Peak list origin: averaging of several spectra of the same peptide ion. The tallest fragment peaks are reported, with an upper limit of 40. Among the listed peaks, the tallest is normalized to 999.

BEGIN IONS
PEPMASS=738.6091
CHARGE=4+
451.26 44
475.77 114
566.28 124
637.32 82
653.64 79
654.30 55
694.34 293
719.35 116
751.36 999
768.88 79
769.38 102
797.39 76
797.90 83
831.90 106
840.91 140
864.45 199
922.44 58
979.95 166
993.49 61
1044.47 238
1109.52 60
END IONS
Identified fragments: 451.26 = y(3); 566.28 = y(4); 637.32 = y(5); 653.64 = b(18) 3+; 694.34 = y(6); 719.35 = b(13) 2+; 751.36 = y(7); 768.88 = b(14) 2+; 769.38 = b(14) 2+ isotope; 797.39 = b(15) 2+; 797.90 = b(15) 2+ isotope; 831.90 = b(16)-H2O 2+; 840.91 = b(16) 2+; 864.45 = y(8); 922.44 = b(17) 2+; 979.95 = b(18) 2+; 993.49 = y(9); 1044.47 = b(19) 2+
Ranking: {"LPVLVHFHGGGYC[+57.0215]VGSYDELGGADYLR": "high, 90%"}
Monoisotopic mass: 2950.4072 Da; Share of listed intensity explained: 93%

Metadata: Source species: Zea mays. These are CID spectra.